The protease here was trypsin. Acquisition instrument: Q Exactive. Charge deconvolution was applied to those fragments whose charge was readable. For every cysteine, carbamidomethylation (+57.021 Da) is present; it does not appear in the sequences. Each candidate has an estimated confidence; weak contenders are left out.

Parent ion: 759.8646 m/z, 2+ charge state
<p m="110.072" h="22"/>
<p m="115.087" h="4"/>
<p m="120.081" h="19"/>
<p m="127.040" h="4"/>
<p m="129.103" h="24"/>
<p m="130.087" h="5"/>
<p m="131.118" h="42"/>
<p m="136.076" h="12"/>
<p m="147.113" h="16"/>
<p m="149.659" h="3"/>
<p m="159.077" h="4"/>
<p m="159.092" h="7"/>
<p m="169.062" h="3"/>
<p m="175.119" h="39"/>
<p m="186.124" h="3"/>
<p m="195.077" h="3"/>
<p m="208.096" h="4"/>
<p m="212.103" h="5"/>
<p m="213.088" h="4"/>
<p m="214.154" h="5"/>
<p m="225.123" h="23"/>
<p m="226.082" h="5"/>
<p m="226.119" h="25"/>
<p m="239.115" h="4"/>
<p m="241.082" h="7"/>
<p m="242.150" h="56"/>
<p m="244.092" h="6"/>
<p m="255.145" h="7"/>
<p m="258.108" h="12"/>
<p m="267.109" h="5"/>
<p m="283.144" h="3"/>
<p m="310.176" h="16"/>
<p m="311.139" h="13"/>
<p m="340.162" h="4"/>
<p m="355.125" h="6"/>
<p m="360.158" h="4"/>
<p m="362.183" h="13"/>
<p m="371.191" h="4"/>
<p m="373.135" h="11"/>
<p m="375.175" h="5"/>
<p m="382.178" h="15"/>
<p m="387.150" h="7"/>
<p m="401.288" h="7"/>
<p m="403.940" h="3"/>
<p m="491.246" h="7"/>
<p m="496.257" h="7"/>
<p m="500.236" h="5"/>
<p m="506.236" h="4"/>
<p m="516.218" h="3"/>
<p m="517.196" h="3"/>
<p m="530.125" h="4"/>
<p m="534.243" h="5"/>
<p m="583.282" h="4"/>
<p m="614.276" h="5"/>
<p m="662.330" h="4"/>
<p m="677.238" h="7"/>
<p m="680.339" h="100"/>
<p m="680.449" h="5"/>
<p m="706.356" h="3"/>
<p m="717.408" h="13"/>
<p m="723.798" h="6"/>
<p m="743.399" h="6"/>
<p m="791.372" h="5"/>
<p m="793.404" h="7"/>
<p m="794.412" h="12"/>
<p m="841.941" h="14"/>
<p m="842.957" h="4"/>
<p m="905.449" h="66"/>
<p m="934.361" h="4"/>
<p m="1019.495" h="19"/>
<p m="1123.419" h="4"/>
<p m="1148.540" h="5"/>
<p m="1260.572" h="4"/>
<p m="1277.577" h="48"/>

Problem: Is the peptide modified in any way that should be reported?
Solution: No modifications to list.

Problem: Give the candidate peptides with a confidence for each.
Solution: LQEENPQPSWYK (99%)

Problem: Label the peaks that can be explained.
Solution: 147.113 y1 | 310.176 y2 | 496.257 y3 | 583.282 y4 | 680.339 y5 | 905.449 y7 | 1019.495 y8 | 1148.540 y9 | 1277.577 y10 | 242.150 b2 | 371.191 b3 | 500.236 b4 | 614.276 b5 | 129.103 y1-H2O | 130.087 y1-NH3 | 662.330 y5-H2O | 791.372 y6-NH3 | 225.123 b2-NH3 | 214.154 a2 | 212.103 int(NP) | 226.082 int(EN-H2O) | 226.119 int(PQ) | 244.092 int(EN) | 258.108 int(QE) | 340.162 int(NPQ) | 355.125 int(EEN-H2O) | 373.135 int(EEN) | 387.150 int(QEE) | 136.076 immonium Y | 159.092 immonium W

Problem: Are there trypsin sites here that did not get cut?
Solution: No missed sites.

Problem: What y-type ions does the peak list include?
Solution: y1, y2, y3, y4, y5, y7, y8, y9 and y10.